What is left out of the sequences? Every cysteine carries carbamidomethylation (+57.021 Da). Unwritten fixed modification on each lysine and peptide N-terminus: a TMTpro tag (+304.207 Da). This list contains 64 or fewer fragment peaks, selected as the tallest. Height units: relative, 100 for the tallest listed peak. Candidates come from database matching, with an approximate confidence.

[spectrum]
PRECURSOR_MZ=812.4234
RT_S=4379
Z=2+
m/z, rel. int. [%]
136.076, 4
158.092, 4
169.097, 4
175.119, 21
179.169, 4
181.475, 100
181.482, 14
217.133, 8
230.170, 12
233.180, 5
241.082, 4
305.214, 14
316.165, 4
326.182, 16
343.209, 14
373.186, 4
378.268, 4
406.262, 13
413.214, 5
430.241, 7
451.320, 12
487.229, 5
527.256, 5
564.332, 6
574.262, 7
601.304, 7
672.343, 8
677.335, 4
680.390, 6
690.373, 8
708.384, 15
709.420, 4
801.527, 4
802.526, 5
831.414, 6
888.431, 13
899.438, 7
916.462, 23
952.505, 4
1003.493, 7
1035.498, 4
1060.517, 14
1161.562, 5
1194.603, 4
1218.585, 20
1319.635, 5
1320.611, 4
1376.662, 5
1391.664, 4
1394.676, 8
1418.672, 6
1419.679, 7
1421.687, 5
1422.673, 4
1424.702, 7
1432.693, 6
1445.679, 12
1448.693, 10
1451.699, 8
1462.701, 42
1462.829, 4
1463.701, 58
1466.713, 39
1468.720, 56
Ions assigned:
  175.12 y1
  343.21 y3
  430.24 y4
  601.30 y6
  672.34 y7
  916.46 y9
  1003.49 y10
  1060.52 y11
  1161.56 y12
  1218.59 y13
  406.26 b1
  564.33 b3
  708.38 b5
  952.51 b7
  1194.60 b10
  158.09 y1-NH3
  326.18 y3-NH3
  413.21 y4-NH3
  527.26 y5-NH3
  899.44 y9-NH3
  690.37 b5-H2O
  1432.69 b13-NH3
  378.27 a1
  680.39 a5
  316.17 int PFA
  373.19 int PFAG
  487.23 int PFAGN
  574.26 int PFAGNS
  305.21 whole tag
Top hit: TGTGSPFAGNSPAR (prob. 0.99)
Chemical formula: C63[13C]7H111N19[15N]2O23; Neutral mass: 1622.832 Da; Stretches of unproven order: P6-F7, G9-N10, P12-A13

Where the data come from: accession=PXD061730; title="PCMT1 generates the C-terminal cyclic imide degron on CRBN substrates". Organisms in this study: Homo sapiens and Mus musculus. The sample: run type: fraction series; material: hippocampus; tmt channels: wild type and Crbn knockout mice (4 each); fraction: 10. Proteins were subjected to digestion with trypsin. Spectra were recorded on Orbitrap Eclipse using HCD fragmentation.